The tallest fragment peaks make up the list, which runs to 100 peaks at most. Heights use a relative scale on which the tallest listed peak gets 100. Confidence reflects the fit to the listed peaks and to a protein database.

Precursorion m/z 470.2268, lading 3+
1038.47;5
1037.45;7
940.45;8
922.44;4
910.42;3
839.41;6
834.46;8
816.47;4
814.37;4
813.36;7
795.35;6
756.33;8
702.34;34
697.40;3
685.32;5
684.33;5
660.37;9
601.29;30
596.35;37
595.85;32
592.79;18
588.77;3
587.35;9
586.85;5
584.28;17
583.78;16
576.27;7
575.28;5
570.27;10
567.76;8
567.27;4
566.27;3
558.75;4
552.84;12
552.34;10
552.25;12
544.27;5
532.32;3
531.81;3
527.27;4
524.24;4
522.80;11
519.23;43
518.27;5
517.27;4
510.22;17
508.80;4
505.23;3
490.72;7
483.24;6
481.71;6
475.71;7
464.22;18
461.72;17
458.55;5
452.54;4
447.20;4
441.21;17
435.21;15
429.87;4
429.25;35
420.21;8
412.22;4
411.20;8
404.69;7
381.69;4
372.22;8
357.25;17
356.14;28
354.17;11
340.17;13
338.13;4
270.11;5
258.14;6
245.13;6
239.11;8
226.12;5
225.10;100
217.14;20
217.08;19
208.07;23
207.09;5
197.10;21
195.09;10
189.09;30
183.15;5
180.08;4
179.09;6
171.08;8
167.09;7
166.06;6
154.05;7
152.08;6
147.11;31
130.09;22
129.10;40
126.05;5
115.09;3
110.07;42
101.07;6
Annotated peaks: 147.11: y1 | 372.22: y3 | 429.25: y4 | 544.27: y5 | 601.29: y6 | 702.34: y7 | 839.41: y8 | 420.21: y8++ | 940.45: y9 | 527.27: y10++ | 592.79: y11++ | 441.21: y12+++ | 225.10: b2 | 356.14: b3 | 570.27: b5 | 354.17: b6++ | 404.69: b7++ | 490.72: b9++ | 1037.45: b10 | 519.23: b10++ | 129.10: y1-H2O | 130.09: y1-NH3 | 258.14: y2-NH3 | 412.22: y4-NH3 | 684.33: y7-H2O | 685.32: y7-NH3 | 411.20: y8-H2O++ | 922.44: y9-H2O | 461.72: y9-H2O++ | 518.27: y10-H2O++ | 583.78: y11-H2O++ | 584.28: y11-NH3++ | 207.09: b2-H2O | 338.13: b3-H2O | 552.25: b5-H2O | 481.71: b9-H2O++ | 510.22: b10-H2O++ | 558.75: b11-H2O++ | 197.10: a2 | 464.22: parent-H2O+++ | 217.14: MI-CO internal | 226.12: PQ internal | 239.11: TH internal | 245.13: MI internal | 270.11: DGP internal | 483.24: HMIT internal | 101.07: immonium Q | 110.07: immonium H
Best match: SHMITHTGDGPQK - confident, 99%
Formula: C58H93N19O20S; Theoretical neutral mass: 1407.6565 Da; Intensity explained: 63%; Cleavages seen: 11 of 12; Observed mass: 1407.659 Da; Residues the ladder does not order: P11-Q12

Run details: Conditions of this sample: run type: standard. The fragmentation method was HCD. The sample consists of synthetic peptides.